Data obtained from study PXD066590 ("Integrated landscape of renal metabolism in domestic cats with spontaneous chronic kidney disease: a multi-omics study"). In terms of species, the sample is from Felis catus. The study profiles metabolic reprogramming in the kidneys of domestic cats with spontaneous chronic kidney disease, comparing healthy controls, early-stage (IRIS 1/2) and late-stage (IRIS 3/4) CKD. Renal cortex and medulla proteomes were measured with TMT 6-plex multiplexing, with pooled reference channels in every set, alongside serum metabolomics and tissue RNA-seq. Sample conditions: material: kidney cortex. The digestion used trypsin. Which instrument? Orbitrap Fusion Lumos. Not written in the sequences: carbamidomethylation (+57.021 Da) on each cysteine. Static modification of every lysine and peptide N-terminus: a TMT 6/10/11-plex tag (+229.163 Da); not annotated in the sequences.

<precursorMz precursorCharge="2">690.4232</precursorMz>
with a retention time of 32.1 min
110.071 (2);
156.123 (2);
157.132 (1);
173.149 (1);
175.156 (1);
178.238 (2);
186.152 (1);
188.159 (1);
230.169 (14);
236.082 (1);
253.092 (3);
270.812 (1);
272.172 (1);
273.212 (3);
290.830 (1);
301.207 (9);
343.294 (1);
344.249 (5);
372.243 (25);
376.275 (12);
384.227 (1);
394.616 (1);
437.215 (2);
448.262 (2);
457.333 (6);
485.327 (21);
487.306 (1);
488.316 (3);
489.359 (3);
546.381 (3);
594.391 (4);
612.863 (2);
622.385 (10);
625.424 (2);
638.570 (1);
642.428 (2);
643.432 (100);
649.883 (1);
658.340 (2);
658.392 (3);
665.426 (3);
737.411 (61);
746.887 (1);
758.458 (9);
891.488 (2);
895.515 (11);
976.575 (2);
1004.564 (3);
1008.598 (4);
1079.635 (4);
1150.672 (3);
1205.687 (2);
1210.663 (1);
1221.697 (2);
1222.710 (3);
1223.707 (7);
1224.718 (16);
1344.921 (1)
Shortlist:
#1 AAIHDPGLK [0.99]
Mods: only the fixed ones
Molecular formula: C57[13C]8H108N14[15N]2O16
Monoisotopic mass: 1378.8338 Da
Error: -1.4 ppm
Bonds covered: 8 of 8
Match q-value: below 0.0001
Species: Felis catus
Residues whose order the peaks leave open: none
Annotated peaks:
376.275  y1
489.359  y2
546.381  y3
643.432  y4
758.458  y5
895.515  y6
448.262  y6++
1008.598  y7
1079.635  y8
301.207  b1
372.243  b2
485.327  b3
622.385  b4
737.411  b5
891.488  b7
1004.564  b8
625.424  y4-H2O
273.212  a1
344.249  a2
457.333  a3
594.391  a4
976.575  a8
253.092  int HD
437.215  int AIHD
110.071  Imm-H
230.169  cleaved tag